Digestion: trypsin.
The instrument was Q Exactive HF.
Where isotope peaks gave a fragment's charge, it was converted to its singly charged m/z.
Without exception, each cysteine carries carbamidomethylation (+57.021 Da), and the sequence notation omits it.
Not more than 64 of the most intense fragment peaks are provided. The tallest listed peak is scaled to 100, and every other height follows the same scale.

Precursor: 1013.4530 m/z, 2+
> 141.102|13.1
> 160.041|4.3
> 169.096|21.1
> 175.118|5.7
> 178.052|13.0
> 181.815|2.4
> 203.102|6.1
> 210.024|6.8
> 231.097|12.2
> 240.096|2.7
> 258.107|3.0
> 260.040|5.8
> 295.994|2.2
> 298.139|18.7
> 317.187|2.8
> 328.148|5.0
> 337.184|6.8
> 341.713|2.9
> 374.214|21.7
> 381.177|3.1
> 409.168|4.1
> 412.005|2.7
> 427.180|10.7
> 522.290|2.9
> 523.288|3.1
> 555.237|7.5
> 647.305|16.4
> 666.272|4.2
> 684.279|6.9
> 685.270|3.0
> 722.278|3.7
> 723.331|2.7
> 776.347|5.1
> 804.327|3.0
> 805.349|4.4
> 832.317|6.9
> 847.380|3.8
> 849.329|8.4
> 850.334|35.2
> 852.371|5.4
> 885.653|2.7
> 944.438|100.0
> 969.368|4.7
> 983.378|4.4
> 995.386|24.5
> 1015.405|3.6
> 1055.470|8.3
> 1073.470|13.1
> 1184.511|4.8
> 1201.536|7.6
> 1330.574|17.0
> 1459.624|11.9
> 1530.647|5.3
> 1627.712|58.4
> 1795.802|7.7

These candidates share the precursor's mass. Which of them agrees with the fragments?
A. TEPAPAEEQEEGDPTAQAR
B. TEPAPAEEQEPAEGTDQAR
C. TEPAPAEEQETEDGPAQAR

Selected: B, TEPAPAEEQEPAEGTDQAR.

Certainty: 99%
Peaks accounted for: 141.102 -> int. PA-CO | 169.096 -> int. PA | 175.118 -> y1 | 203.102 -> a2 | 231.097 -> b2 | 240.096 -> int. EQ-H2O | 258.107 -> int. EQ | 298.139 -> int. EPA | 328.148 -> b3 | 337.184 -> int. PAPA | 374.214 -> y3 | 381.177 -> b4-H2O | 427.180 -> int. PAEE | 555.237 -> int. PAEEQ | 647.305 -> y6 | 684.279 -> int. PAEEQE | 776.347 -> y7 | 805.349 -> y15-H2O²⁺ | 847.380 -> y8 | 944.438 -> y9 | 1055.470 -> y10-H2O | 1073.470 -> y10 | 1184.511 -> y11-NH3 | 1201.536 -> y11 | 1330.574 -> y12 | 1459.624 -> y13 | 1530.647 -> y14 | 1627.712 -> y15 | 1795.802 -> y17